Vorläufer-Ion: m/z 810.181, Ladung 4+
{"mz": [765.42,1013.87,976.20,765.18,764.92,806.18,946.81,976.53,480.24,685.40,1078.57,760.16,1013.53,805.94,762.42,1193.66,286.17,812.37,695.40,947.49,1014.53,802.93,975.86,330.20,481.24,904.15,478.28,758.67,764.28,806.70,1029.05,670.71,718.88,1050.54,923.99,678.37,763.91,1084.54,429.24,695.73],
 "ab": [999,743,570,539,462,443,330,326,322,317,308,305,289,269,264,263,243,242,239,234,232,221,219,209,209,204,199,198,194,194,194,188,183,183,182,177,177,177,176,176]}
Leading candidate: SIAKEGVVGAVEKTKQGVTEAAEKTKEGVMY, good
Matched intensity: 25%; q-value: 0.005; Protein: Gamma-synuclein (SNCG, O76070); Position in protein: 9-39; Protein's organism: Homo sapiens; Observed mass: 3236.695 Da
Annotation: 478.28 -> y_8^2, 678.37 -> y_12^2, 685.40 -> b_7, 695.40 -> b_21^3, 718.88 -> b_22^3, 805.94 -> prec-H2O^4, 904.15 -> y_26^3, 923.99 -> b_27^3, 946.81 -> y_27^3, 976.20 -> b_29^3, 1084.54 -> y_9

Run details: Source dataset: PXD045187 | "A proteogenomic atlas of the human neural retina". Material from Homo sapiens was analysed. Sample details: material: neural retina; clinical group: healthy (no visual impairment). Enzyme used for proteolysis: chymotrypsin. The spectra were recorded on timsTOF Pro 2. Fragment tolerance: 0.5 m/z.